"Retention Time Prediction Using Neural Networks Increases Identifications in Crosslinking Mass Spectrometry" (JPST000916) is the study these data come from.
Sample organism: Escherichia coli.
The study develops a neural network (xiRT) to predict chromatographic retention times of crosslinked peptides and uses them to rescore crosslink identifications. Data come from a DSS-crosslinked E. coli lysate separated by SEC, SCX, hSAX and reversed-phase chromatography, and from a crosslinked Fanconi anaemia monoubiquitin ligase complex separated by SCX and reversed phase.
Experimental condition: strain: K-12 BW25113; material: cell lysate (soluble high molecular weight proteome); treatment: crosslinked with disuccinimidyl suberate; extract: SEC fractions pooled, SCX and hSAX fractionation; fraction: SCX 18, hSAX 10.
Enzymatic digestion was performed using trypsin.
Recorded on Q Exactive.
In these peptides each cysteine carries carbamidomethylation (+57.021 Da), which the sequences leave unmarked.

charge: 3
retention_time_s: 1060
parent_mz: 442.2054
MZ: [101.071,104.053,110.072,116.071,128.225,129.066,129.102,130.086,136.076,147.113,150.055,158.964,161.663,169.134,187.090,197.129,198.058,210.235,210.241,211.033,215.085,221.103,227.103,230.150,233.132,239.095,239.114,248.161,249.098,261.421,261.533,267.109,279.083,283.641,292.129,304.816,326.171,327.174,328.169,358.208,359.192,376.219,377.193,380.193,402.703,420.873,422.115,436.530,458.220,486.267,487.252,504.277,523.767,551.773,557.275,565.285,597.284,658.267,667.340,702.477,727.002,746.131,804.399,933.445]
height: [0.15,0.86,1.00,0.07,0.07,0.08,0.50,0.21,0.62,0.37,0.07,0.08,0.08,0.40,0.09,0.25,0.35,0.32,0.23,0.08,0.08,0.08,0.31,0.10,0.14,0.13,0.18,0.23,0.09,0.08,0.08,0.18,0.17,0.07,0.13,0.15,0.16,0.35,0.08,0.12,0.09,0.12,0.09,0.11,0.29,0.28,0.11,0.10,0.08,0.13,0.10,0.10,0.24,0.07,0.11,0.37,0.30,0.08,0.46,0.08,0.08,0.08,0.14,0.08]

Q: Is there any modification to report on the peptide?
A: Yes, oxidation on M2.

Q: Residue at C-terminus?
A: Lysine [K].

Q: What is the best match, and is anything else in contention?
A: MM[Oxidation]LEHYQQTK
Reliability: strong, 85%
Next best: M[Oxidation]MLEHYQQTK [very weak, 15%]

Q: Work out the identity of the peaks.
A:
ion	m/z
imm Q	101.071
imm M	104.053
imm H	110.072
y2-NH3++	116.071
y1-H2O	129.102
y1-NH3	130.086
imm Y	136.076
y1	147.113
b2-CH4SO	215.085
y2-H2O	230.150
internal EH-CO	239.114
y2	248.161
internal EH-H2O	249.098
internal EH	267.109
b2	279.083
internal YQ	292.129
b3-CH4SO	328.169
y3-H2O	358.208
y3-NH3	359.192
y3	376.219
internal LEH	380.193
y6++	402.703
prec-CH4SO+++	420.873
prec-NH3+++	436.530
y7-H2O++	458.220
y4-H2O	486.267
y4-NH3	487.252
y4	504.277
y8++	523.767
y9-CH4SO++	565.285
y9++	597.284
b5	658.267
y5	667.340
y6	804.399
y7	933.445